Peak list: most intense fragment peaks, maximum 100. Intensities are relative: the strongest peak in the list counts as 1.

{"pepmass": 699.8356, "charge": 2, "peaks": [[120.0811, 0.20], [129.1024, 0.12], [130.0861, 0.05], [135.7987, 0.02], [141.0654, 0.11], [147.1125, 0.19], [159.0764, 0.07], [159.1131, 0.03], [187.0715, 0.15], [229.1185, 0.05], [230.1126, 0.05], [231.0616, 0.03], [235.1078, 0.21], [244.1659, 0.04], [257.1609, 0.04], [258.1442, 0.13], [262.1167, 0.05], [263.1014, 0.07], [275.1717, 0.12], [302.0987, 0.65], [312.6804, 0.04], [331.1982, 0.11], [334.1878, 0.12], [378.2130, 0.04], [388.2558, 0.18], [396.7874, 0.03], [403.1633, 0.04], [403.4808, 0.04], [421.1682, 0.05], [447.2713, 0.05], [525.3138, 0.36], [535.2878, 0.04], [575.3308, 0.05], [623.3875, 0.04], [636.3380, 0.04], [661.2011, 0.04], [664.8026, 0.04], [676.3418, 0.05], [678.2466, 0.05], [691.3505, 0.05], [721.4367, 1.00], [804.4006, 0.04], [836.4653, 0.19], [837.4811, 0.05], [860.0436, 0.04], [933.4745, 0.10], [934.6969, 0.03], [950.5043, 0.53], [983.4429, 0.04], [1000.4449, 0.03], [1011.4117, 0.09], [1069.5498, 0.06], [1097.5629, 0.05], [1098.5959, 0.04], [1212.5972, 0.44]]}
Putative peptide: ADDFNDPVHLQK
Estimated probability: 0.99
Modifications: none
Molecular formula: C61H91N17O21
Mass error: -0.6 ppm
Bond coverage: 9 of 11
Measured neutral mass: 1397.657 Da
Explained peaks:
imm. F 120.0811
y1-18 129.1024
y1-17 130.0861
y1 147.1125
a2 159.0764
b2 187.0715
internal DD 231.0616
internal DF-28 235.1078
y2-18 257.1609
y2-17 258.1442
internal FN 262.1167
internal DF 263.1014
y2 275.1717
b3 302.0987
internal PVH 334.1878
y3 388.2558
internal PVHL 447.2713
y4 525.3138
internal PVHLQ 575.3308
y6 721.4367
y7 836.4653
y8-17 933.4745
y8 950.5043
b9 1011.4117
y9 1097.5629
y10 1212.5972

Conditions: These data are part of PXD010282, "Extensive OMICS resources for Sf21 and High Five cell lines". The study's record names Spodoptera frugiperda and Trichoplusia ni. Cleaved with trypsin. Fragment peaks have been charge-reduced to 1+ wherever their charge could be determined.